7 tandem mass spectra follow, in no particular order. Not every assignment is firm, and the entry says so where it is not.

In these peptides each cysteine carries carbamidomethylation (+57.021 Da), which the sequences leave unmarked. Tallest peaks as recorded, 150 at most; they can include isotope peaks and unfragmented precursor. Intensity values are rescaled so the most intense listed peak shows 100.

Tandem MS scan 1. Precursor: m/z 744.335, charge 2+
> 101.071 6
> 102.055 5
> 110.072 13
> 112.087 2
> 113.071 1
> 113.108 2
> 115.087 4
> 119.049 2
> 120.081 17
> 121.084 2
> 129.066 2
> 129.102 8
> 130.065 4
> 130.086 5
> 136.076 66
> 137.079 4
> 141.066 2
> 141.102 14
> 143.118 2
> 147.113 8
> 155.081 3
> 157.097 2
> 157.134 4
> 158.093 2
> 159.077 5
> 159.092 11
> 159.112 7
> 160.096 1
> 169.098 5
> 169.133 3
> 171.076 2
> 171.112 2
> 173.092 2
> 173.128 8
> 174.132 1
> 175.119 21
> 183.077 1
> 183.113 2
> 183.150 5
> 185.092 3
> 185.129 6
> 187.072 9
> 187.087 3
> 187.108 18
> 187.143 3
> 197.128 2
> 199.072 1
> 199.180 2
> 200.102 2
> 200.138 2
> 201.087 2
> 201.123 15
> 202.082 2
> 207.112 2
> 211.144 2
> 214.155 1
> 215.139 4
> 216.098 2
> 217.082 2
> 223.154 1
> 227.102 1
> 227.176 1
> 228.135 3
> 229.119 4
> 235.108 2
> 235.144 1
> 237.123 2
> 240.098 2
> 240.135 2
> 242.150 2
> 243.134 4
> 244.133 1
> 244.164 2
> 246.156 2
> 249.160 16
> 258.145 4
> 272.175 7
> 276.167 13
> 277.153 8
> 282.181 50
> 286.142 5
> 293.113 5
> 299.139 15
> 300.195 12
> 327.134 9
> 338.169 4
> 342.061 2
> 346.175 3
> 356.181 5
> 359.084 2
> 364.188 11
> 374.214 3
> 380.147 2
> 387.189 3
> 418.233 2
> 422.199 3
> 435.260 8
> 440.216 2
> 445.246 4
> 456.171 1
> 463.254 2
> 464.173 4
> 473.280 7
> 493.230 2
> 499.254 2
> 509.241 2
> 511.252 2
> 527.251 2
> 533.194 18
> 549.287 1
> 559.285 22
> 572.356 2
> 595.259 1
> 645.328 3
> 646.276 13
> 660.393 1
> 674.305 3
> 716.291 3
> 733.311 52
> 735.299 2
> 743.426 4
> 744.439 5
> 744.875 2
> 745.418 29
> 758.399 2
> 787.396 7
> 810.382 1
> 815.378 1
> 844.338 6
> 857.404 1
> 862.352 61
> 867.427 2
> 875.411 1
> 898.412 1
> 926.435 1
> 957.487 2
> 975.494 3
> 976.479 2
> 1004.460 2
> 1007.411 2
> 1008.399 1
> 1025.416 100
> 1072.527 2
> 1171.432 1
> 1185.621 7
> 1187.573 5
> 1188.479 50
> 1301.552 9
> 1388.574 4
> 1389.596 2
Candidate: none found

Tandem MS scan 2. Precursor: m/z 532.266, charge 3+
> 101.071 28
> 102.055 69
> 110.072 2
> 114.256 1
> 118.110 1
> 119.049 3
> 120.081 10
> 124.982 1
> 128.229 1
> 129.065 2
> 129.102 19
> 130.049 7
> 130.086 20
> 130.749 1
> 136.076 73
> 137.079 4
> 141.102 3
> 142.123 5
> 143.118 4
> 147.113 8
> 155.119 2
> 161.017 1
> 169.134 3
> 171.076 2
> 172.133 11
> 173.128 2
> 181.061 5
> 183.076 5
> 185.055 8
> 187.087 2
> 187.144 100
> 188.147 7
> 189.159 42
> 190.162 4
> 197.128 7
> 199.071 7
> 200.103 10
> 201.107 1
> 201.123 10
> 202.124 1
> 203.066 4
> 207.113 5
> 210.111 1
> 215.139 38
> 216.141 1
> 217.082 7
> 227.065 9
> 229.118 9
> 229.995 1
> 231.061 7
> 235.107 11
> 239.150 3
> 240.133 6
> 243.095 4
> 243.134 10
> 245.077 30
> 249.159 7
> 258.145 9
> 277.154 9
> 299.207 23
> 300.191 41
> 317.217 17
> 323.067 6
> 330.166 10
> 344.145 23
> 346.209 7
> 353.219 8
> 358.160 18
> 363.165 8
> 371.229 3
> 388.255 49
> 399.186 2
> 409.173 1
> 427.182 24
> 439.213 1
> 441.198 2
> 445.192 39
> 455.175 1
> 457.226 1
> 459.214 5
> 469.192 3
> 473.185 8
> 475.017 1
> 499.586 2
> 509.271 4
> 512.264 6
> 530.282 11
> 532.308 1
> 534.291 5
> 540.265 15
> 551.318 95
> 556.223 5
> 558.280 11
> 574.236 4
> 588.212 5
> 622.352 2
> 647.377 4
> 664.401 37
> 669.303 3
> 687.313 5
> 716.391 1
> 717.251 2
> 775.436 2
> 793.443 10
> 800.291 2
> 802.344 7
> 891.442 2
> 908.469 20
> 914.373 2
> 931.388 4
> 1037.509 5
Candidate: unknown

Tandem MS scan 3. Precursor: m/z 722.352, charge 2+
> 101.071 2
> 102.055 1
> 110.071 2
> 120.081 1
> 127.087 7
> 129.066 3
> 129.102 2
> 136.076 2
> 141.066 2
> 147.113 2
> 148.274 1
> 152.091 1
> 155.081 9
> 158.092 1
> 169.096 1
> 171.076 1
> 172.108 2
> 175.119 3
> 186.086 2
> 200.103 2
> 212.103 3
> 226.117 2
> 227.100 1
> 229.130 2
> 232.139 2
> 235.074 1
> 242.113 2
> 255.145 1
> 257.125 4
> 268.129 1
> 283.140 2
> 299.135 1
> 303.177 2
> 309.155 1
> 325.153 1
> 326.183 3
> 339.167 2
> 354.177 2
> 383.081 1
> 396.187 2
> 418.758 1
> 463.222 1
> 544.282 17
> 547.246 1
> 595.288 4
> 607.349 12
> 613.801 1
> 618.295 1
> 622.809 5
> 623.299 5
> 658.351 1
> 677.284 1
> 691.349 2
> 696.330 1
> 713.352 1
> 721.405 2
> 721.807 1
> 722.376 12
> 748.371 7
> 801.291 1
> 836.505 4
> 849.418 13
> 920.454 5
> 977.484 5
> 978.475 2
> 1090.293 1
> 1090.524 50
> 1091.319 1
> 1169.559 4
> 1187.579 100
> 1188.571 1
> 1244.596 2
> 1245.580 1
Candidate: no peptide assigned

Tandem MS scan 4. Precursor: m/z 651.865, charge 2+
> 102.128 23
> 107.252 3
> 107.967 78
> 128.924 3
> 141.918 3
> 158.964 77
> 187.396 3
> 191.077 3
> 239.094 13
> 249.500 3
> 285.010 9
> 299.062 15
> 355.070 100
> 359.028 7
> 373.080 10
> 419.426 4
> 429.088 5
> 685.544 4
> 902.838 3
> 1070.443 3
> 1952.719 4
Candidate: no reliable match

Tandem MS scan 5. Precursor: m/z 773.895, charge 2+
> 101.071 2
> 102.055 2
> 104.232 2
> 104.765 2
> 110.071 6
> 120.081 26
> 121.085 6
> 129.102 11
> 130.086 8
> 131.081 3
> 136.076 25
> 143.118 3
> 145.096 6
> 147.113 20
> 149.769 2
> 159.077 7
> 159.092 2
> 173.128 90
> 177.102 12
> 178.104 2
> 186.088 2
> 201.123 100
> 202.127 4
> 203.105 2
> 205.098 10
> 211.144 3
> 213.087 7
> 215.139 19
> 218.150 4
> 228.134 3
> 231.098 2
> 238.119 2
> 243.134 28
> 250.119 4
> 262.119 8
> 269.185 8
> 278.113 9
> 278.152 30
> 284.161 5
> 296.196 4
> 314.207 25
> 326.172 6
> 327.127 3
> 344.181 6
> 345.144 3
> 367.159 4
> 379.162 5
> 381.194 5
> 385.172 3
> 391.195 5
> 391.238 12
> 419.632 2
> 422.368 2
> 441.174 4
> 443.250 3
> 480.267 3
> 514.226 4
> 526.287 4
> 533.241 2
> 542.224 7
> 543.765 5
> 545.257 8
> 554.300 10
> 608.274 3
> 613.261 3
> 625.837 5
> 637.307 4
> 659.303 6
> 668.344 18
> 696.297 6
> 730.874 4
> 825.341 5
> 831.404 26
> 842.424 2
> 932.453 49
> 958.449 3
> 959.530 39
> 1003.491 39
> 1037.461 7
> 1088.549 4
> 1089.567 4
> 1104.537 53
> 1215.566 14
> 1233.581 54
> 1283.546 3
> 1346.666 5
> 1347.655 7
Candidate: SLIETATYNYIMK 90%
Formula: C70H111N15O22S
Bond coverage: 11 of 12
Fragment annotation: 102.06 is E immonium | 129.10 is y1-H2O+ | 130.09 is y1-NH3+ | 136.08 is Y immonium | 147.11 is y1+ | 173.13 is a2+ | 201.12 is b2+ | 202.13 is b2+ 13C | 203.11 is internal ET-CO | 213.09 is internal ET-H2O | 215.14 is internal IE-CO | 231.10 is internal ET | 243.13 is internal IE | 250.12 is internal YN-CO | 278.11 is internal YN | 278.15 is y2+ | 296.20 is b3-H2O+ | 314.21 is b3+ | 326.17 is internal IET-H2O | 344.18 is internal IET | 379.16 is internal TYN | 391.20 is internal NYI | 391.24 is y3+ | 441.17 is internal YNY | 443.25 is b4+ | 526.29 is b5-H2O+ | 542.22 is internal TYNY | 543.77 is y9-H2O++ | 554.30 is y4+ | 668.34 is y5+ | 831.40 is y6+ | 932.45 is y7+ | 1003.49 is y8+ | 1104.54 is y9+ | 1215.57 is y10-H2O+ | 1233.58 is y10+ | 1346.67 is y11+

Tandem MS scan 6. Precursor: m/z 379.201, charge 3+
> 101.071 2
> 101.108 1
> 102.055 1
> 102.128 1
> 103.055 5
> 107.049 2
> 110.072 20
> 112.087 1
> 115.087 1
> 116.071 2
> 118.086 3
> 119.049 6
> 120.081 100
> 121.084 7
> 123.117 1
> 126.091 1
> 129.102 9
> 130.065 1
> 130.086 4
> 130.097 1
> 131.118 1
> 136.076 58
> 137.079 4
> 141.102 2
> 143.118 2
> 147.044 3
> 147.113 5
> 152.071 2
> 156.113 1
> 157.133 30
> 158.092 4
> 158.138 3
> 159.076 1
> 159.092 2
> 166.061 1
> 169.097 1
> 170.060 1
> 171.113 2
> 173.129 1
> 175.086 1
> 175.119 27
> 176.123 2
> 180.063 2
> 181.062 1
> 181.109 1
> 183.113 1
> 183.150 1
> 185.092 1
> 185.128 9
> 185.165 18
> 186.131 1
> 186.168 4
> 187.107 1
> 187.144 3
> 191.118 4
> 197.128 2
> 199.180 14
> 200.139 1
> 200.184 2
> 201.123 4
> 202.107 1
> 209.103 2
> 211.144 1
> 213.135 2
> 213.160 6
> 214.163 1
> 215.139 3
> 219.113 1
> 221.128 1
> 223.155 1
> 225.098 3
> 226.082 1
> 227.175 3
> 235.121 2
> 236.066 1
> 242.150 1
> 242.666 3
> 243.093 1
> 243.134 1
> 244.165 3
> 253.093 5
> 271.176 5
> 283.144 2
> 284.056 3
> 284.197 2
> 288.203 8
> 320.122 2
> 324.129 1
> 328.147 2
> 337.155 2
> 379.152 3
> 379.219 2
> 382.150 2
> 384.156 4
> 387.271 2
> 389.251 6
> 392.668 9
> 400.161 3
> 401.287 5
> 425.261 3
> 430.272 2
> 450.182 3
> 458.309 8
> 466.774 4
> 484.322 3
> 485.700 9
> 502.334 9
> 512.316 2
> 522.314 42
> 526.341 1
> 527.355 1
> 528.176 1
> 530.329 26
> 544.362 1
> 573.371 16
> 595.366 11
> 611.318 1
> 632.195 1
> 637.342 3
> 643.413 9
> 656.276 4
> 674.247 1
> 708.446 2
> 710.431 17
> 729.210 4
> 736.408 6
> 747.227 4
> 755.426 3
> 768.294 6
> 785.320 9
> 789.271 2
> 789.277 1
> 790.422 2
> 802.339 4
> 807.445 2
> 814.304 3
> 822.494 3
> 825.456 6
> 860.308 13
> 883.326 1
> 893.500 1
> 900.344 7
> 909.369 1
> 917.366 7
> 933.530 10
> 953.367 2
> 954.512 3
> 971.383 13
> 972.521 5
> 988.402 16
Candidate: YFDHALTLR 99%
Formula: C53H78N14O14
Bond coverage: 8 of 8
Fragment annotation: 110.07 is H immonium | 112.09 is R-NH3 immonium | 120.08 is F immonium | 121.08 is F immonium 13C | 136.08 is Y immonium | 137.08 is Y immonium 13C | 158.09 is y1-NH3+ | 175.12 is y1+ | 176.12 is y1+ 13C | 242.67 is y4-H2O++ | 271.18 is y2-NH3+ | 283.14 is a2+ | 288.20 is y2+ | 324.13 is internal DHA | 389.25 is y3+ | 400.16 is internal FDH | 484.32 is y4-H2O+ | 502.33 is y4+ | 573.37 is y5+ | 710.43 is y6+ | 807.45 is y7-H2O+ | 825.46 is y7+ | 954.51 is y8-H2O+ | 972.52 is y8+

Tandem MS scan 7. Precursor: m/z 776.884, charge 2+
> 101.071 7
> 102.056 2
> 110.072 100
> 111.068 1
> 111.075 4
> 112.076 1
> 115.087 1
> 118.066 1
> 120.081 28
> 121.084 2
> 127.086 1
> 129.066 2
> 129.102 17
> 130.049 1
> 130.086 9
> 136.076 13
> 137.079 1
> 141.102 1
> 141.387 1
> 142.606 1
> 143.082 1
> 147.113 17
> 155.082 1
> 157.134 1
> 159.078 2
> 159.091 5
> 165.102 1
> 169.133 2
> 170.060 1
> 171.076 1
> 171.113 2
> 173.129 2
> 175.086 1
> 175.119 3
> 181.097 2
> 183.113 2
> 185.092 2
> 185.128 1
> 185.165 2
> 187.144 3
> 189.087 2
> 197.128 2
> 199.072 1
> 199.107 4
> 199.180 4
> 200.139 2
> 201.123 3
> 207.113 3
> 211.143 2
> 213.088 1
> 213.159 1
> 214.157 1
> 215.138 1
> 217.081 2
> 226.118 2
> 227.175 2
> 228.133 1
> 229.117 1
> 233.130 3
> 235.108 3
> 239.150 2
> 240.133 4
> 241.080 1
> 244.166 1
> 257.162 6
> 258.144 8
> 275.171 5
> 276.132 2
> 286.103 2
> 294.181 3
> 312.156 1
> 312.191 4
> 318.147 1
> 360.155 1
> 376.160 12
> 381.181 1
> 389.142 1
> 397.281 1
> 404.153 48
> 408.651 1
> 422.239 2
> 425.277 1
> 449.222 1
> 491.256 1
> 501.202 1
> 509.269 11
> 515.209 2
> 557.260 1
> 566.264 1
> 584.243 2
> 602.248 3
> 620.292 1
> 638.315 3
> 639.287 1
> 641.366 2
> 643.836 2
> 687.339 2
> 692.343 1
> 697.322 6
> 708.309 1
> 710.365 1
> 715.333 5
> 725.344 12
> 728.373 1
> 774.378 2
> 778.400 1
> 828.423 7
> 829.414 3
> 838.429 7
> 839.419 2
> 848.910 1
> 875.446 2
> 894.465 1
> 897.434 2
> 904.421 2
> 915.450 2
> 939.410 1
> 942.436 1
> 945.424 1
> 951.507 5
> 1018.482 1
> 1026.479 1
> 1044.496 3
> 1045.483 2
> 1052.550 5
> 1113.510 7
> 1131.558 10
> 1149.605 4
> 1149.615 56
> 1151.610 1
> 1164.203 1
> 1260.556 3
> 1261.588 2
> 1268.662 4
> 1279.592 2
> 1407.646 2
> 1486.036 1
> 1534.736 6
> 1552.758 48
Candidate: no peptide assigned

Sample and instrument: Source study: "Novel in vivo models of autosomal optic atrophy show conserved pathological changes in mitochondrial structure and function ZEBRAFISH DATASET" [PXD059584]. Sample from Danio rerio. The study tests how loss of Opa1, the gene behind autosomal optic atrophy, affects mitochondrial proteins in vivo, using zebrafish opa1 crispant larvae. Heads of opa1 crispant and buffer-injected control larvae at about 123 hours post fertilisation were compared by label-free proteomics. Protease used: trypsin. Measurements were performed with Q Exactive as the instrument. Processing: isotope clusters collapsed and converted to charge 1; other peaks left as measured.